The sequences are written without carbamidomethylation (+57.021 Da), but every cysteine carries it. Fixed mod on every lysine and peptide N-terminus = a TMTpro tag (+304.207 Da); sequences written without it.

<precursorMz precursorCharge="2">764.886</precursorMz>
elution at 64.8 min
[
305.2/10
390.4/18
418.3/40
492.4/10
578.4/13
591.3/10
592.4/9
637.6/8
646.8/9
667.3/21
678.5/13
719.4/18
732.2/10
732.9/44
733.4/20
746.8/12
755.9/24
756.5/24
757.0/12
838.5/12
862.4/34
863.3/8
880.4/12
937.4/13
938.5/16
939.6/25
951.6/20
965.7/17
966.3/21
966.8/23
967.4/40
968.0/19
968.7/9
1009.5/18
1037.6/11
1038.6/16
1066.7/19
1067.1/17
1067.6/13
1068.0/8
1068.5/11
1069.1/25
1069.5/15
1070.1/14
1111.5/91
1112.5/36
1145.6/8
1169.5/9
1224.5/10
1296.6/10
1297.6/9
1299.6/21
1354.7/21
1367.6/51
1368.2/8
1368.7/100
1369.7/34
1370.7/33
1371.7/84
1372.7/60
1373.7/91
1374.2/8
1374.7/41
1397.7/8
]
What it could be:
1) ICANVFCGAGR - 0.99
Mods: only the fixed ones | Formula: C58[13C]7H106N18[15N]2O18S2 | Calculated monoisotopic mass: 1527.7611 Da | Share of listed intensity explained: 24% | Bonds covered: 7 of 10 | Taxon: Homo sapiens | Order taken from the database: N4-V5, G8-G10
Marked peaks:
[
305.2/10 unassigned
390.4/18 a1
418.3/40 b1
492.4/10 unassigned
578.4/13 b2
591.3/10 unassigned
592.4/9 unassigned
637.6/8 unassigned
646.8/9 unassigned
667.3/21 y6
678.5/13 unassigned
719.4/18 unassigned
732.2/10 unassigned
732.9/44 unassigned
733.4/20 unassigned
746.8/12 unassigned
755.9/24 prec-H2O(2+)
756.5/24 unassigned
757.0/12 unassigned
838.5/12 unassigned
862.4/34 b5
863.3/8 unassigned
880.4/12 y8
937.4/13 unassigned
938.5/16 unassigned
939.6/25 unassigned
951.6/20 y9
965.7/17 unassigned
966.3/21 unassigned
966.8/23 unassigned
967.4/40 unassigned
968.0/19 unassigned
968.7/9 unassigned
1009.5/18 b6
1037.6/11 unassigned
1038.6/16 unassigned
1066.7/19 unassigned
1067.1/17 unassigned
1067.6/13 unassigned
1068.0/8 unassigned
1068.5/11 unassigned
1069.1/25 unassigned
1069.5/15 unassigned
1070.1/14 unassigned
1111.5/91 y10
1112.5/36 y10 M+1
1145.6/8 unassigned
1169.5/9 b7
1224.5/10 unassigned
1296.6/10 unassigned
1297.6/9 unassigned
1299.6/21 unassigned
1354.7/21 b10
1367.6/51 unassigned
1368.2/8 unassigned
1368.7/100 unassigned
1369.7/34 unassigned
1370.7/33 unassigned
1371.7/84 unassigned
1372.7/60 unassigned
1373.7/91 unassigned
1374.2/8 unassigned
1374.7/41 unassigned
1397.7/8 unassigned
]

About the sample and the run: The specimen is from Homo sapiens. Conditions of this sample: material: cultured cells; mixed conditions: mesothelioma patient-derived cell lines 7T, 8T, 13T and healthy primary control cells. The proteins had been digested by trypsin. Instrument = Orbitrap Fusion Lumos; fragmentation = CID. Expect fragment mass errors of up to 0.5 m/z.